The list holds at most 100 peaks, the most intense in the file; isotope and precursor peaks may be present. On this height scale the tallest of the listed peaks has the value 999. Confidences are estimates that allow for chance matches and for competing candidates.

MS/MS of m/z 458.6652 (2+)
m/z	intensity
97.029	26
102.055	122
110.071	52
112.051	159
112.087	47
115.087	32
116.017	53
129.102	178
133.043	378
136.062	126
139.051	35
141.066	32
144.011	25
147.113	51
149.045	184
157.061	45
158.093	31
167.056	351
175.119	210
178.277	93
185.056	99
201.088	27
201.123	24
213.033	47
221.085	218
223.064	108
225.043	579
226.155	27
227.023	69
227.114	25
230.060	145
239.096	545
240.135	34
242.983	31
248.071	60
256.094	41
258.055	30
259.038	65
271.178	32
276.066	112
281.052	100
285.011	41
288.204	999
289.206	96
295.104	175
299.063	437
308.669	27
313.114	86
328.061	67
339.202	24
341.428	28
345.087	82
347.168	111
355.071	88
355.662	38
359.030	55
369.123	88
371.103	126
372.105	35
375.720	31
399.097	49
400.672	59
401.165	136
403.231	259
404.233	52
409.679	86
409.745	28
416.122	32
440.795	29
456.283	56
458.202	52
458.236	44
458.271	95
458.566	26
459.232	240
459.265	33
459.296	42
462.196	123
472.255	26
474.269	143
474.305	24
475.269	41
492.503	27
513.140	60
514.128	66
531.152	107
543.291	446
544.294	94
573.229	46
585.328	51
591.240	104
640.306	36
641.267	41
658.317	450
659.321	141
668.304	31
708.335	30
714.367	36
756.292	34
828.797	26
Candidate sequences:
  C[Carbamidomethyl]DS[Phospho]ADLR - 99%
Precursor mass error: +0.1 ppm
Bond coverage: 6 of 6
Precursor neutral mass: 915.316 Da
Identified fragments: 175.12 (y1), 288.20 (y2), 403.23 (y3), 474.27 (y4), 641.27 (y5), 756.29 (y6), 276.07 (b2), 158.09 (y1-NH3), 271.18 (y2-NH3), 543.29 (y5-H3PO4), 658.32 (y6-H3PO4), 258.06 (b2-H2O), 345.09 (b3-H3PO4), 416.12 (b4-H3PO4), 531.15 (b5-H3PO4), 133.04 (a1), 248.07 (a2), 409.68 (precursor-H3PO4++), 112.09 (immonium R-NH3), 289.21 (y2 isotope), 404.23 (y3 isotope), 475.27 (y4 isotope), 544.29 (y5-H3PO4 isotope), 659.32 (y6-H3PO4 isotope)

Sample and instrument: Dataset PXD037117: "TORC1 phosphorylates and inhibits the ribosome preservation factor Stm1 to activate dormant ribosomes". The study covers Saccharomyces cerevisiae and Homo sapiens. Instrument for these spectra: Orbitrap Fusion Lumos.